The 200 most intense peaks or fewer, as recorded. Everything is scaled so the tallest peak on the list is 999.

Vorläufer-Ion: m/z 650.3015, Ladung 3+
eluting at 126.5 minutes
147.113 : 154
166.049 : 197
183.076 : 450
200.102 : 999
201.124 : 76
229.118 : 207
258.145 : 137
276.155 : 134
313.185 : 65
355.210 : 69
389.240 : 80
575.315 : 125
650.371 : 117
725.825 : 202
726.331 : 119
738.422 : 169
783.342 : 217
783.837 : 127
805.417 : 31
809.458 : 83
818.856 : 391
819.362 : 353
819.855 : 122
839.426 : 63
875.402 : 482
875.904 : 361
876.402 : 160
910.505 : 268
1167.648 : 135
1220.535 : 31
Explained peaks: 147.113 is y1 | 276.155 is y2 | 389.240 is y3 | 575.315 is y4 | 839.426 is y6 | 725.825 is y11 2+ | 783.342 is y12 2+ | 818.856 is y13 2+ | 875.402 is y14 2+ | 200.102 is b2 | 313.185 is b3 | 258.145 is y2-H2O | 183.076 is b2-NH3 | 726.331 is y11 2+ iso1 | 783.837 is y12 2+ iso1 | 819.362 is y13 2+ iso1 | 875.904 is y14 2+ iso1 | 876.402 is y14 2+ iso2
Assignment: AQLADTEEDHTYWLEK
Reliability: very strong, 99%
Modified residues: none
Formula: C86H125N21O31
Calculated mass: 1947.8850 Da
Mass error: -1.2 ppm
Order taken from the database: A1-Q2, T6-H10, T11-Y12

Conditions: The sample originates from Pseudomonas putida KT2440. The enzyme used for digestion was trypsin. Analysis was carried out on LTQ Orbitrap XL.